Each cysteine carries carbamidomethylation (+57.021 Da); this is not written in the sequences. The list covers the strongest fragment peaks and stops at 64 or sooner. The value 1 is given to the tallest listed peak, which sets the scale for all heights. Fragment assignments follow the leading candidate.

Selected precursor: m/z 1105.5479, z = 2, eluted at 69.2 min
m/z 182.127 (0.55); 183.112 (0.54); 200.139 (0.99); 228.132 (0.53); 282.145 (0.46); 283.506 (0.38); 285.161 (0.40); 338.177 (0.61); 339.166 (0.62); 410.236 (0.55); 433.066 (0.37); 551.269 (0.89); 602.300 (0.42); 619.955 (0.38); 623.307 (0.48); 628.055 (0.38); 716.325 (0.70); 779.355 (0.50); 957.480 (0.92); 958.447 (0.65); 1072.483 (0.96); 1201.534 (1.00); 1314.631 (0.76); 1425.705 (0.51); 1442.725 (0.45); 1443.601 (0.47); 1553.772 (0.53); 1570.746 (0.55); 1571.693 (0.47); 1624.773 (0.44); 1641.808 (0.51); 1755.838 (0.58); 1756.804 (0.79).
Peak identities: 1201.534 y9, 200.139 a2, 957.480 y7, 1314.631 y10, 716.325 y5, 339.166 b4-NH3, 338.177 y2, 1755.838 y14, 1570.746 y12, 228.132 b2, 1641.808 y13, 623.307 b7-NH3, 282.145 b3-NH3, 1624.773 y13-NH3, 602.300 y4
Proposed peptide: QVAGVNAQQLEDQLNYTYR 0.99
Modified residues: none; Bond coverage: 10 of 18; Taxon: Streptococcus pneumoniae; Measured neutral mass: 2209.081 Da

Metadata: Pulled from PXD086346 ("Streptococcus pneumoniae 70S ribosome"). This one is from Streptococcus pneumoniae TIGR4. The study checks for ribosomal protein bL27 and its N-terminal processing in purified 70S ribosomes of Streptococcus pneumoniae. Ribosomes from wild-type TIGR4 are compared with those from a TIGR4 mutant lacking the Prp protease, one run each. Experimental condition: strain: TIGR4; material: purified 70S ribosome; genotype: wild type; extract: in-gel trypsin digest, three gel slices. Digestion enzyme: trypsin. Instrument | Q Exactive HF.